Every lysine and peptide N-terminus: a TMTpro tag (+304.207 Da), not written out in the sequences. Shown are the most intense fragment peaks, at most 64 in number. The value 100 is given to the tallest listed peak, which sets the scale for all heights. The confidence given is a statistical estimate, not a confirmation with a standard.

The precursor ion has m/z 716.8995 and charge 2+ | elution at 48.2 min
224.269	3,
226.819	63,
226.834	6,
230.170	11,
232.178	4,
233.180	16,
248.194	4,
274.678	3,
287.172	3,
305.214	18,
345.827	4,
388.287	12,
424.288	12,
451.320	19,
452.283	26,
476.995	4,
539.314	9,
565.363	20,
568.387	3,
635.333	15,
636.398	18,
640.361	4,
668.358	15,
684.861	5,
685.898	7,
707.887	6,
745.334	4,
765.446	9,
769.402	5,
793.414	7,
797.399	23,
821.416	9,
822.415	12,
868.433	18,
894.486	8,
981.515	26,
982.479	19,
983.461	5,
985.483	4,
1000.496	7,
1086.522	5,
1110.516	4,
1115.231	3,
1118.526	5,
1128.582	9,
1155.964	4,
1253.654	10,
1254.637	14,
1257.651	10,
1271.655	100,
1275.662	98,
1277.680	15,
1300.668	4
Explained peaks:
305.214,tag ion
424.288,a(1)
451.320,y(1)
452.283,b(1)
539.314,b(2)
565.363,y(2)
636.398,y(3)
640.361,a(3)
668.358,b(3)
765.446,y(4)
769.402,a(4)
797.399,b(4)
868.433,b(5)
894.486,y(5)
981.515,y(6)
982.479,b(6)
Possible peptides: {"FSEEANK": "99%"}
Elemental formula: C51[13C]14H103N11[15N]4O20; Calculated mass: 1431.7855 Da; Share of listed intensity explained: 33%; Bonds covered: 6 of 6; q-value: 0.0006; Source protein: Uncharacterized protein (Bd2110, Q6MLA5); Organism: Bdellovibrio bacteriovorus; Measured neutral mass: 1431.784 Da; Residues whose order the peaks leave open: none

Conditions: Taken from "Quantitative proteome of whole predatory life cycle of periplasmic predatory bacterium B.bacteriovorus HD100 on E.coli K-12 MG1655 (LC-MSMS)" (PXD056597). Sample species: Bdellovibrio bacteriovorus HD100. Conditions of this sample: strain: HD100 and K-12 MG1655; material: cell pellet; genotype: wild type; medium: Ca/HEPES buffer. The proteins underwent trypsin digestion. Mass spectrometer used: Orbitrap Fusion Lumos.